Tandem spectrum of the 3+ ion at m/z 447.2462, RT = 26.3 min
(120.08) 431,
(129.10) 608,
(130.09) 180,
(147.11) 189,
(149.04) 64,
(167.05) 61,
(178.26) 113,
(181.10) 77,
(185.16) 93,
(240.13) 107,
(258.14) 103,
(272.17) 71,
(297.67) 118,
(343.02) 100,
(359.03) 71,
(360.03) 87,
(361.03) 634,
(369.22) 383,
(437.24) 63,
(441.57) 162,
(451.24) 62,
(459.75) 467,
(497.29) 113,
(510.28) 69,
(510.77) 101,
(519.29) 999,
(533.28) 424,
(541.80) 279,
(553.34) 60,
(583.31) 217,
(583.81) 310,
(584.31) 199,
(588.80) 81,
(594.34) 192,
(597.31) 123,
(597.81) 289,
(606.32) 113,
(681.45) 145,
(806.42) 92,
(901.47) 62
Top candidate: RIYRGAGGSFQK [probable]
Formula: C59H94N20O16
Monoisotopic mass: 1338.7157 Da
Precursor error: +0.8 ppm
Share of listed intensity explained: 42%
Cleavages seen: 3 of 11
From protein: Secretory carrier-associated membrane protein 4 (SCAMP4, Q969E2)
Protein positions: 174-185
Neutral mass: 1338.717 Da
Order not fixed by the main ion series: R1-S9
Matched peaks:
- imm F, 120.08
- y1-H2O, 129.10
- y1-NH3, 130.09
- y1, 147.11
- y2-NH3, 258.14
- precursor-NH3^3+, 441.57
- b9-NH3^2+, 451.24
- b9^2+, 459.75
- b10^2+, 533.28
- y11-H2O^2+, 583.31
- y11-NH3^2+, 583.81
- b11-NH3^2+, 588.80
- b11^2+, 597.31
- b9-NH3, 901.47

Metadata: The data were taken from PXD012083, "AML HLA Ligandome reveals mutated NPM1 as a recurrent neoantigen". The sample comes from Homo sapiens. Conditions of this sample: clinical group: acute myeloid leukemia; extract: HLA-bound peptides (immunoprecipitation). The experiment did not involve protease digestion of the sample. The technique used to fragment the peptides was HCD.